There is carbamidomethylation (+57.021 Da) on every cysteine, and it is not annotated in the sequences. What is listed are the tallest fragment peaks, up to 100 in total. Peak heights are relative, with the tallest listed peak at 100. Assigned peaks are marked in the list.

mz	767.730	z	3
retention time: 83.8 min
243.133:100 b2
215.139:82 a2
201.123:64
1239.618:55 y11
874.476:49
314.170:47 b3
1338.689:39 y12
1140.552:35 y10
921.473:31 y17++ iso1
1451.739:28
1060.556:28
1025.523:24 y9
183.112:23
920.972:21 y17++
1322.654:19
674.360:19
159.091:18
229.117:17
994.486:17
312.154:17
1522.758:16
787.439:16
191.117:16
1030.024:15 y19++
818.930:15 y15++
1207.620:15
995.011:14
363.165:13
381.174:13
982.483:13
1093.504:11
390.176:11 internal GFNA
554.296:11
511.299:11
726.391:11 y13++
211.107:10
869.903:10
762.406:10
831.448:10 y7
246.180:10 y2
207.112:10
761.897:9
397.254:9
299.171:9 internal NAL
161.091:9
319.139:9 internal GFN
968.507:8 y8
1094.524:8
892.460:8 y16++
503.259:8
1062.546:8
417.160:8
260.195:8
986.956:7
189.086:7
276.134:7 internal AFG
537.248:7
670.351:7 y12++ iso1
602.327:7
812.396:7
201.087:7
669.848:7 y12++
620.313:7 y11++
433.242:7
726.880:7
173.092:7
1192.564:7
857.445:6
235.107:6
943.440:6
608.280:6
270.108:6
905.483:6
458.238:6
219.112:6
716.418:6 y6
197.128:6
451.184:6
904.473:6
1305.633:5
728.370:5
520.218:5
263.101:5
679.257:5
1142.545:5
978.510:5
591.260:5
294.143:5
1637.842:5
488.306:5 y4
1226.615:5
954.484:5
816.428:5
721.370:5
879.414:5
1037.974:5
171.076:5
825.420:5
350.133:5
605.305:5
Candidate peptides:
  LEAFGFNALVVDGHDVEELVK | 0.99
Monoisotopic mass: 2300.1689 Da | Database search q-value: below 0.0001 | Organism: Nasonia vitripennis | Measured neutral mass: 2300.168 Da | Order taken from the database: L1-E2, N7-A8, V16-E17, E18-L19, V20-K21
Looks chimeric with: EVTSFDTAEDFWSLYNHIK, charge 3, m/z 768.03; its peaks: 229.117 b2; 260.195 y2; 397.254 y3; 511.299 y4; 674.360 y5; 787.439 y6; 874.476 y7; 1060.556 y8; 1207.620 y9; 1322.654 y10

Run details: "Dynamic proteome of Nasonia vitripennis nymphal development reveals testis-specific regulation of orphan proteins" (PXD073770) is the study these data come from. This sample is of Nasonia vitripennis origin. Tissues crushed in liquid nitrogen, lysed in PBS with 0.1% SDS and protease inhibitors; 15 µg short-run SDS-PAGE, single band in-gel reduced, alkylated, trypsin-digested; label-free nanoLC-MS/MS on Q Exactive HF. Protease for the digest: trypsin. The measurements were made on Q Exactive HF.